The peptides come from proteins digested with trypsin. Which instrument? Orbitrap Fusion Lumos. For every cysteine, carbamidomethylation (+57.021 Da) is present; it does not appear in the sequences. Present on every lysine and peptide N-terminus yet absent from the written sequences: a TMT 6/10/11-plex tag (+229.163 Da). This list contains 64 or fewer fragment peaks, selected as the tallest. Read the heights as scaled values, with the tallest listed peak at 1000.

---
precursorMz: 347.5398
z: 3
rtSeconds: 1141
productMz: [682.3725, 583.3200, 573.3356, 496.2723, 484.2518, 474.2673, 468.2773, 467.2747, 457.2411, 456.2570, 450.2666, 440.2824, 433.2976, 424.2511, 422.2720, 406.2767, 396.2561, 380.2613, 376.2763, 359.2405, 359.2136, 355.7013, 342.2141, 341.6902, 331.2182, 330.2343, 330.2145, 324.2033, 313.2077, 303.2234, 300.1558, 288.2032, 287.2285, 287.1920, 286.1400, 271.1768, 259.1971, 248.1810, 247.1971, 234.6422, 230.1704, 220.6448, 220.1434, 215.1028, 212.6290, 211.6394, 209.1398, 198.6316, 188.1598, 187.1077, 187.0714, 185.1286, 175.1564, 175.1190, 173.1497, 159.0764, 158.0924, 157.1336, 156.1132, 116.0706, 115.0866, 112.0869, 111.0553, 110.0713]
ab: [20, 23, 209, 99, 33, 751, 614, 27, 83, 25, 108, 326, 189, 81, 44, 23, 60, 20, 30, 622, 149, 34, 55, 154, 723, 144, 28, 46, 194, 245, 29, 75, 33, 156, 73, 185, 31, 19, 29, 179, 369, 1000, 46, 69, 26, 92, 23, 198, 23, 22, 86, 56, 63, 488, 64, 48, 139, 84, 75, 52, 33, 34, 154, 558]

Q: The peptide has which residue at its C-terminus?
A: Arginine [R].

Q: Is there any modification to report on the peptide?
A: No modification to report.

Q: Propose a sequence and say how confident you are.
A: {"THVDALR": "almost certain, 99%"}

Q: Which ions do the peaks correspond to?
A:
175.12	y1
288.20	y2
359.24	y3
474.27	y4
573.34	y5
355.70	y6(2+)
331.22	b1
468.28	b2
234.64	b2(2+)
682.37	b4
341.69	b4(2+)
158.09	y1-NH3
271.18	y2-NH3
342.21	y3-NH3
456.26	y4-H2O
457.24	y4-NH3
450.27	b2-H2O
303.22	a1
440.28	a2
157.13	internal AL-CO
159.08	internal DA-CO
185.13	internal AL
187.07	internal DA
187.11	internal VD-CO
215.10	internal VD
286.14	internal VDA
300.16	internal DAL
110.07	imm. H
112.09	imm. R-NH3
230.17	tag ion